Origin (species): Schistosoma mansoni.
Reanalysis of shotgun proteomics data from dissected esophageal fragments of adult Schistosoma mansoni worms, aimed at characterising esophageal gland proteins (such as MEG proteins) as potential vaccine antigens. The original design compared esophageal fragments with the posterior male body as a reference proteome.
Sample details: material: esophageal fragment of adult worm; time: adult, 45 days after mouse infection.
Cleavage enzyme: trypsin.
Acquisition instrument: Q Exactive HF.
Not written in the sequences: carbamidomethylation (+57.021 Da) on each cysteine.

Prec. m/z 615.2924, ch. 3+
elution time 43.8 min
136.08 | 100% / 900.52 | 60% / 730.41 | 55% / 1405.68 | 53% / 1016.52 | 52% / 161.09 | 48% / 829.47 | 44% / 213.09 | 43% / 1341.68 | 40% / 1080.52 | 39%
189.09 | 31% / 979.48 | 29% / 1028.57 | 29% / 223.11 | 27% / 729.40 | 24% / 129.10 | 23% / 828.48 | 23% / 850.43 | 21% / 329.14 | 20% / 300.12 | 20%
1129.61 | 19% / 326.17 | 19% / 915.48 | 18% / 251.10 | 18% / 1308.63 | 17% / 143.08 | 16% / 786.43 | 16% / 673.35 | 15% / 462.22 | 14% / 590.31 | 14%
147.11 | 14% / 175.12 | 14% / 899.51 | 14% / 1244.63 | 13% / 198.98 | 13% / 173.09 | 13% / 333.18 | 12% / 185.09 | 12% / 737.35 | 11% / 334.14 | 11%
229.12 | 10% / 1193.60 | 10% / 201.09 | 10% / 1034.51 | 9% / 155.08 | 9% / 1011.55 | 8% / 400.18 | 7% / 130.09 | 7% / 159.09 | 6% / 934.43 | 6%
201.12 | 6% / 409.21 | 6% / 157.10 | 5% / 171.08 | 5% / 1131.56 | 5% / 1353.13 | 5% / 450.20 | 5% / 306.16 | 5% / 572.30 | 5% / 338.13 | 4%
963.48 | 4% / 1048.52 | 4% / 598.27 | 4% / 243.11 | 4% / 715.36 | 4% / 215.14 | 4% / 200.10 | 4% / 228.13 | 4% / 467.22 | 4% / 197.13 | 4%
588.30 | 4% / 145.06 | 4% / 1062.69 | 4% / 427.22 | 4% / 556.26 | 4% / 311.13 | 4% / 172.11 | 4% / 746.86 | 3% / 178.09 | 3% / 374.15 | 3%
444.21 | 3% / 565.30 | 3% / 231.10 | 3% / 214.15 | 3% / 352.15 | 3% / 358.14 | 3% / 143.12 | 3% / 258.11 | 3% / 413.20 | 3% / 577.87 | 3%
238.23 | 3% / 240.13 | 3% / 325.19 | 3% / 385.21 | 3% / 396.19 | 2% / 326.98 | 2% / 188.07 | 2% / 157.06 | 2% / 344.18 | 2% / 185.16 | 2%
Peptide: TSYSPDLTELM(+15.99)KEGEK
Match probability: 99%
Backbone bonds with an ion: 13 of 15; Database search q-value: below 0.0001; Observed mass: 1842.855 Da; Stretches of unproven order: T1-S2, G14-E15
Matched peaks: 129.10 y_1-H2O | 130.09 y_1-NH3 | 136.08 imm(Y) | 147.11 y_1 | 161.09 a_2 | 171.08 b_2-H2O | 189.09 b_2 | 300.12 int. SPD | 326.17 int. PDL | 333.18 y_3 | 334.14 b_3-H2O | 338.13 int. SYS | 344.18 int. LTE | 352.15 b_3 | 413.20 int. SPDL | 427.22 int. PDLT | 444.21 y_4-H2O | 462.22 y_4 | 556.26 int. PDLTE | 572.30 y_5-H2O | 588.30 y_10-H2O^2 | 590.31 y_5 | 673.35 y_6-CH4SO | 737.35 y_6 | 746.86 y_13^2 | 786.43 y_7-CH4SO | 850.43 y_7 | 915.48 y_8-CH4SO | 979.48 y_8 | 1016.52 y_9-CH4SO | 1080.52 y_9 | 1129.61 y_10-CH4SO | 1193.60 y_10 | 1244.63 y_11-CH4SO | 1308.63 y_11 | 1341.68 y_12-CH4SO | 1405.68 y_12
Likely interfering peptide: AEQAVNPLVMR (2+), giving 175.12 y_1 | 201.09 b_2 | 306.16 y_2 | 329.14 b_3 | 400.18 b_4 | 729.40 y_6 | 828.48 y_7 | 899.51 y_8